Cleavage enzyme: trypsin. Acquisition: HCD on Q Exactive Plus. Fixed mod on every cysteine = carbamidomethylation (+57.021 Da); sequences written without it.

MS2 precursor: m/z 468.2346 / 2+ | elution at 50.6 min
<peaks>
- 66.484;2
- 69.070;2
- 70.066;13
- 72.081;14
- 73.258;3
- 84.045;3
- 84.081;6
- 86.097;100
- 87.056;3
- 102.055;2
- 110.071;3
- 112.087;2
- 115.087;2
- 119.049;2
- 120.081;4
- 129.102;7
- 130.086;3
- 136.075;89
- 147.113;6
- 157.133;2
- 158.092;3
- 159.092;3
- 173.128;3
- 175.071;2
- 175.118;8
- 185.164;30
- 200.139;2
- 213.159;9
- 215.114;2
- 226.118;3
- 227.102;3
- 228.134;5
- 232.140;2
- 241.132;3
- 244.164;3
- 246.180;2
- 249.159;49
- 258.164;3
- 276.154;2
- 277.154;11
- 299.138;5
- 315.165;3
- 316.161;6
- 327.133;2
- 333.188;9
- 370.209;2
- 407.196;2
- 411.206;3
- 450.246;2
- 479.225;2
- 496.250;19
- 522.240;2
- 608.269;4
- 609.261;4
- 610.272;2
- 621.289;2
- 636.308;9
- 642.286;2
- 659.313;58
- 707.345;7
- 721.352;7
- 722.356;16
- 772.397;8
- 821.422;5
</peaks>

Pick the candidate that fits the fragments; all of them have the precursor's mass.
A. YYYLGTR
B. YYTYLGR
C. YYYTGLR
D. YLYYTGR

Answer: D

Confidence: 99%
Peak identities:
m/z 86.097: immonium L/I
m/z 112.087: immonium R-NH3
m/z 136.075: immonium Y
m/z 158.092: y1-NH3
m/z 175.118: y1
m/z 215.114: y2-NH3
m/z 232.140: y2
m/z 249.159: a2
m/z 277.154: b2
m/z 299.138: int(YY-CO)
m/z 316.161: y3-NH3
m/z 327.133: int(YY)
m/z 333.188: y3
m/z 479.225: y4-NH3
m/z 496.250: y4
m/z 642.286: y5-NH3
m/z 659.313: y5
m/z 772.397: y6